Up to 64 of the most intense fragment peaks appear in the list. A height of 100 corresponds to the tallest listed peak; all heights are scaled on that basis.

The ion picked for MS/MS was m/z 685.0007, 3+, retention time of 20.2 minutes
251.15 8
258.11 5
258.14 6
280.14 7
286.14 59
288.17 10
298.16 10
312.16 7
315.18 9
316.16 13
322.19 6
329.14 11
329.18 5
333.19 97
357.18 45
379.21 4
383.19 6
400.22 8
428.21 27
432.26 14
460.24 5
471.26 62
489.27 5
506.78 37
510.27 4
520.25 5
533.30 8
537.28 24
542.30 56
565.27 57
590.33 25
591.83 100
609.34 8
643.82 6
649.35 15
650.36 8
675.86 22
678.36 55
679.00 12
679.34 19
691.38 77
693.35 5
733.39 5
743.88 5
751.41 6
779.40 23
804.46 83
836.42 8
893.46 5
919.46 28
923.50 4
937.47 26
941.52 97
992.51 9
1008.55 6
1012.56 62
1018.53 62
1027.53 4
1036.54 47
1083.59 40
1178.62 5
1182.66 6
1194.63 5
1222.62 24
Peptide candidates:
1) QYGFATVC(+57.02)VNSTHVATAAR, probability 90%
PTMs: carbamidomethylation on C8 | Precursor error: -2.2 ppm | Intensity explained: 8% | Bonds covered: 6 of 18 | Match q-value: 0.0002 | Protein's organism: Myxococcus xanthus
Ions assigned: y5-H2O+ = 471.26, y5+ = 489.27, y12++ = 643.82, parent-H2O+++ = 679.00, y13++ = 693.35, y14++ = 743.88, y15++ = 779.40, y10+ = 1027.53
Looks chimeric with: ADVAAHITGTVWK (2+, m/z 684.87): b3+ = 286.14, y2+ = 333.19, b4+ = 357.18, b5+ = 428.21, y3+ = 432.26, b6+ = 565.27, y5+ = 590.33, b7+ = 678.36, y6+ = 691.38, y7+ = 804.46, b9+ = 836.42, b10+ = 937.47, y8+ = 941.52, y9+ = 1012.56, b11+ = 1036.54, y10+ = 1083.59, y11+ = 1182.66, b12+ = 1222.62

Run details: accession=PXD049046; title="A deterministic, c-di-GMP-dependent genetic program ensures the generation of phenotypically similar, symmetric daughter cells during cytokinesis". The sample is from Myxococcus xanthus. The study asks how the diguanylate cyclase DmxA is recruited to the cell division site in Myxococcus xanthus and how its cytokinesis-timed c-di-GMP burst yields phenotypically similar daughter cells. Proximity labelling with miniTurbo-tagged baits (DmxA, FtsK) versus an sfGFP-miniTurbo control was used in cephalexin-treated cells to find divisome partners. Recorded for this sample: material: cells; treatment: biotin 100 µM and cephalexin 35 µg/ml; time: 4 h; medium: 1% CTT liquid medium; extract: streptavidin enrichment of biotinylated proteins, on-bead tryptic digest. The protease here was trypsin. Instrument used: Orbitrap Exploris 480. Fragmentation used: HCD.